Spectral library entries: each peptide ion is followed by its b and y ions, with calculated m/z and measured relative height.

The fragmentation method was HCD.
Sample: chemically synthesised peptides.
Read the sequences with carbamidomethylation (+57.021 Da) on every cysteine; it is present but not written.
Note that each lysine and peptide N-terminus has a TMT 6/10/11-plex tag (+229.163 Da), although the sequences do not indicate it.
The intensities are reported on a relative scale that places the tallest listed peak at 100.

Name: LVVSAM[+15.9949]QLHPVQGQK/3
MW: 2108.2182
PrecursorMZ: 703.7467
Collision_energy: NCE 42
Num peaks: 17
343.254 67 b1
376.276 100 y1
442.323 67 b2
443.271 8 y6^2+
504.334 15 y2
511.801 4 y7^2+
541.391 58 b3
561.356 68 y3
628.423 57 b4
689.414 62 y4
699.460 85 b5
788.483 20 y5
846.496 21 b6
885.536 92 y6
974.554 15 b7
1022.594 4 y7
1087.638 5 b8

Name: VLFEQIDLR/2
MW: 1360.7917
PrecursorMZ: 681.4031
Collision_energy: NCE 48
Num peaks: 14
175.119 80 y1
288.203 100 y2
329.239 59 b1
403.230 5 y3
442.323 47 b2
516.314 2 y4
589.391 26 b3
644.373 7 y5
718.434 24 b4
773.415 2 y6
846.492 8 b5
920.484 3 y7
1033.568 4 y8
1074.603 2 b7

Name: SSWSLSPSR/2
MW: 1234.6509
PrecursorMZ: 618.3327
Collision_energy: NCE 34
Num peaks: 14
175.119 100 y1
317.202 45 b1
359.204 30 y3
404.234 27 b2
446.236 34 y4
559.320 10 y5
590.314 27 b3
646.352 25 y6
677.346 59 b4
790.430 73 b5
832.431 21 y7
877.462 88 b6
919.463 36 y8
1061.547 28 b8

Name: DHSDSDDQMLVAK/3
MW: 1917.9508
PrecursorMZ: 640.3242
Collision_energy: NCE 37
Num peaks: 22
241.632 3 b2^2+
285.148 4 b3^2+
342.661 20 b4^2+
345.197 9 b1
376.276 45 y1
386.177 9 b5^2+
443.691 31 b6^2+
447.313 100 y2
482.256 16 b2
501.204 84 b7^2+
546.381 81 y3
565.233 92 b8^2+
569.288 6 b3
630.754 9 b9^2+
659.465 40 y4
684.315 16 b4
771.347 3 b5
790.506 10 y5
886.374 9 b6
1001.401 34 b7
1129.459 17 b8
1260.500 5 b9

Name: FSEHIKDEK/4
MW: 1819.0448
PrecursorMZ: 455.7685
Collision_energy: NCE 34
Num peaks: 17
365.690 28 b4^2+
376.276 12 y1
400.910 10 b6^3+
409.920 9 y6^3+
422.232 9 b5^2+
439.252 16 b7^3+
464.271 5 b2
482.266 4 b8^3+
489.305 100 y4^2+
505.318 12 y2
545.847 56 y5^2+
593.313 8 b3
614.377 5 y6^2+
620.345 15 y3
658.374 1 b7^2+
678.898 2 y7^2+
730.372 15 b4

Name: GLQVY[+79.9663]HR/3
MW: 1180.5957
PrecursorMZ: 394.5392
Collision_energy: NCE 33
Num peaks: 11
156.593 21 y2^2+
175.119 67 y1
278.107 20 y3^2+
287.192 66 b1
312.178 53 y2
327.642 6 y4^2+
400.276 100 b2
528.334 69 b3
555.208 94 y3
627.403 14 b4
654.276 42 y4

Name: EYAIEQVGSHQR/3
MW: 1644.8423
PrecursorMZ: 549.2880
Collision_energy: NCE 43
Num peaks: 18
175.119 24 y1
220.622 9 y3^2+
264.138 3 y4^2+
292.649 6 y5^2+
303.178 14 y2
342.183 2 y6^2+
359.213 42 b1
440.236 8 y3
522.276 62 b2
527.268 8 y4
584.290 47 y5
593.313 100 b3
683.358 16 y6
706.397 26 b4
811.417 6 y7
835.440 13 b5
940.460 3 y8
963.498 2 b6

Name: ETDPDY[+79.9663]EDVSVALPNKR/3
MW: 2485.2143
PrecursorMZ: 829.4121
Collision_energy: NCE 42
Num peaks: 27
175.119 15 y1
266.692 1 y2^2+
359.213 23 b1
372.240 12 y4^2+
428.782 6 y5^2+
460.260 11 b2
464.301 6 y6^2+
513.835 4 y7^2+
532.377 2 y2
557.351 5 y8^2+
575.287 100 b3
606.885 12 y9^2+
646.420 1 y3
664.398 1 y10^2+
672.340 2 b4
743.473 30 y4
787.367 36 b5
856.557 7 y5
927.594 14 y6
956.474 3 y14^2+
1026.662 5 y7
1030.397 5 b6
1113.694 11 y8
1159.439 2 b7
1212.763 3 y9
1274.466 9 b8
1327.790 2 y10

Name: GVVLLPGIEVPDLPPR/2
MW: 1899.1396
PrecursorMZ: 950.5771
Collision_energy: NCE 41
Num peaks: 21
175.119 13 y1
272.172 7 y2
287.192 24 b1
369.224 30 y3
386.260 54 b2
482.309 100 y4
485.328 77 b3
598.413 65 b4
694.388 7 y6
711.497 27 b5
793.457 11 y7
865.571 4 b7
922.499 2 y8
978.655 1 b8
1035.583 1 y9
1092.605 3 y10
1107.698 2 b9
1189.658 21 y11
1302.742 4 y12
1415.826 4 y13
1514.894 2 y14

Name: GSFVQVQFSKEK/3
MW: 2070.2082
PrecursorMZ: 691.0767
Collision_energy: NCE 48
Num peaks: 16
287.192 25 b1
374.224 60 b2
376.276 40 y1
431.792 3 y3^2+
505.318 19 y2
521.292 100 b3
548.842 3 y5^2+
620.361 64 b4
748.419 60 b5
847.488 14 b6
848.477 8 b11^2+
862.576 2 y3
949.608 5 y4
975.546 8 b7
1096.677 5 y5
1224.735 2 y6

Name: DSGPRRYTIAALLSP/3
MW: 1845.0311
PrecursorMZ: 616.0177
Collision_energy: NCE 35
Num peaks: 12
116.071 100 y1
203.103 76 y2
345.197 22 b1
449.756 2 b6^2+
489.251 1 b3
638.354 2 b9^2+
673.873 11 b10^2+
709.391 61 b11^2+
751.428 10 y14^2+
765.933 93 b12^2+
822.475 38 b13^2+
865.991 16 b14^2+

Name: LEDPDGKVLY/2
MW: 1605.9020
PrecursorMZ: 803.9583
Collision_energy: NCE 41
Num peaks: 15
343.254 23 b1
472.297 26 b2
587.324 100 b3
607.345 14 b7^2+
656.879 5 b8^2+
684.377 1 b4
713.421 2 b9^2+
751.492 3 y4
799.404 17 b5
808.513 18 y5
856.425 3 b6
923.540 2 y6
1020.593 18 y7
1135.620 1 y8
1264.662 1 y9